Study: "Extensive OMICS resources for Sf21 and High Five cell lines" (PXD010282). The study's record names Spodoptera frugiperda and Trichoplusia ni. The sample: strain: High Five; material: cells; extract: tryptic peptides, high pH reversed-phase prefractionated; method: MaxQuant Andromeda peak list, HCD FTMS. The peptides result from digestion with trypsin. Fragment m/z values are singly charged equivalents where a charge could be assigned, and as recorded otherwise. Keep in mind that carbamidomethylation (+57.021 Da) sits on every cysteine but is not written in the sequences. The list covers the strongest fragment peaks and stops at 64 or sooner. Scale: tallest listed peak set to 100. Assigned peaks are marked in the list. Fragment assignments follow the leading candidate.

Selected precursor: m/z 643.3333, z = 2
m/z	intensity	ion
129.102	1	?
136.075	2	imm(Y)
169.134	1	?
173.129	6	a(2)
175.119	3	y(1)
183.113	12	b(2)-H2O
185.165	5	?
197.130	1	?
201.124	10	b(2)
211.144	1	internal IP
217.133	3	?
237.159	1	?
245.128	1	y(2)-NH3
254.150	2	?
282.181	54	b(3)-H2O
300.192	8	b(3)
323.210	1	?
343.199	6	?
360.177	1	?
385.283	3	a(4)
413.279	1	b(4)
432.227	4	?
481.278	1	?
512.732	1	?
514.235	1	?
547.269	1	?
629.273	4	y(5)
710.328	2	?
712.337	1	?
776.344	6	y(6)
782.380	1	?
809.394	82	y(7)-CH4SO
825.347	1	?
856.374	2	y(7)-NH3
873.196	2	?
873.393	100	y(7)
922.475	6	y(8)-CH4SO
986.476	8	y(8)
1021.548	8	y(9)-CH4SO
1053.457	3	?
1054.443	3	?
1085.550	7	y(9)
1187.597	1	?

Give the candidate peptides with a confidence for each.
1. VTVIPFYM(ox)GSR (confident)

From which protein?
Polymerase delta-interacting protein 2 isoform X1 (LOC118274445, A0A9R0DCM4, Spodoptera frugiperda), residues 224 to 234; the same sequence is also encoded elsewhere (other genes: 1).